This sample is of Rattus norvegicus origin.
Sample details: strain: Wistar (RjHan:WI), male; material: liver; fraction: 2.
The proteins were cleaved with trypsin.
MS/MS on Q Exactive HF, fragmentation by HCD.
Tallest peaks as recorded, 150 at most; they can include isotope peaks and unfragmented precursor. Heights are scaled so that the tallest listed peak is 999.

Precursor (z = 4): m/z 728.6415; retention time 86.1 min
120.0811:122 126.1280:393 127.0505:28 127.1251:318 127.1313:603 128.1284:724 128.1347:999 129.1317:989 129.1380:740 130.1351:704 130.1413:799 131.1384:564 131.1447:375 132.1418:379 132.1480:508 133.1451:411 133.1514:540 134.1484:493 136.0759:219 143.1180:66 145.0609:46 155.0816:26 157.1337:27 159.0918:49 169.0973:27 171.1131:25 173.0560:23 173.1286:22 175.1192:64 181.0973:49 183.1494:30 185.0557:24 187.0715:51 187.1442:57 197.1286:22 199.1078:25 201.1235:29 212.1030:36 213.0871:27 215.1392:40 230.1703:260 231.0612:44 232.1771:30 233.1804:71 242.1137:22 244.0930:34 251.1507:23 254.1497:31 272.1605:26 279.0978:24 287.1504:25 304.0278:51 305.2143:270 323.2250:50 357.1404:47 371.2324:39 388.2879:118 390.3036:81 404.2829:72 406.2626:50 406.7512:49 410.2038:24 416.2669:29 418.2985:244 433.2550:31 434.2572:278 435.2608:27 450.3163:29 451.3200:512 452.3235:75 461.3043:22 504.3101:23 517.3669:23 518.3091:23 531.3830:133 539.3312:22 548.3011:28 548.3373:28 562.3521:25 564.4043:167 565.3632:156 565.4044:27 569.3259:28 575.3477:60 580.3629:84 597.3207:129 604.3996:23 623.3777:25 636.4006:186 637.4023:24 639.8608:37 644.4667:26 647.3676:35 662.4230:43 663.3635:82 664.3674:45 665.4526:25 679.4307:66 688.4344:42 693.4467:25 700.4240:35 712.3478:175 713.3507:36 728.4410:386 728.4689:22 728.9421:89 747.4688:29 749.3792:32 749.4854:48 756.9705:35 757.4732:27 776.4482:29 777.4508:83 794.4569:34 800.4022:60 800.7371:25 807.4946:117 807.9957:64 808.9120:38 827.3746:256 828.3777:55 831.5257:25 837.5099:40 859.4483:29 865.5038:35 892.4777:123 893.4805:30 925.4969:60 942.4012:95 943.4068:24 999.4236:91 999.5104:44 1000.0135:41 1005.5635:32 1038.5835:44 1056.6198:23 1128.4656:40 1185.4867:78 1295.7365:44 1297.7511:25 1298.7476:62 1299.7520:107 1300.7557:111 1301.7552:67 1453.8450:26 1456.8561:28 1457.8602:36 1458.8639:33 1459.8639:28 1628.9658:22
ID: (+304.21)-EYDDN(+0.98)GEGITIFRPLHLANK(+304.21)
Certainty: 0.99
Not ruled out: -
Modifications: a TMTpro tag on the N-terminus, deamidation on N5 and a TMTpro tag on K20
Calculated mass: 2910.5373 Da
Mass error: -0.1 ppm
Matched intensity: 71%
Backbone bonds with an ion: 15 of 19
From protein: Protein disulfide-isomerase A3 (Pdia3, P11598)
Taxon: Rattus norvegicus
Residues the ladder does not order: F12-H16
Annotated peaks: imm. F = 120.0811; tag reporter = 126.1280; tag reporter = 127.1251; tag reporter = 127.1313; tag reporter = 128.1284; tag reporter = 128.1347; tag reporter = 129.1317; tag reporter = 129.1380; tag reporter = 130.1351; tag reporter = 130.1413; tag reporter = 131.1384; tag reporter = 131.1447; tag reporter = 132.1418; tag reporter = 132.1480; tag reporter = 133.1451; tag reporter = 133.1514; tag reporter = 134.1484; imm. Y = 136.0759; int. GEG = 244.0930; int. GIT-18 = 254.1497; int. GIT = 272.1605; cleaved tag = 305.2143; a1 = 406.2626; b1 = 434.2572; b1 13C = 435.2608; y1 = 451.3200; y1 13C = 452.3235; int. TIFR = 518.3091; y2-17 = 548.3373; y2 = 565.3632; a2 = 569.3259; b2 = 597.3207; y3 = 636.4006; y3 13C = 637.4023; y9(2+) = 700.4240; b3 = 712.3478; b3 13C = 713.3507; y4 = 749.4854; y10(2+) = 756.9705; y10(2+) 13C = 757.4732; y11(2+) = 807.4946; y11(2+) 13C = 807.9957; b4 = 827.3746; b4 13C = 828.3777; b5 = 942.4012; b5 13C = 943.4068; b6 = 999.4236; b7 = 1128.4656; b8 = 1185.4867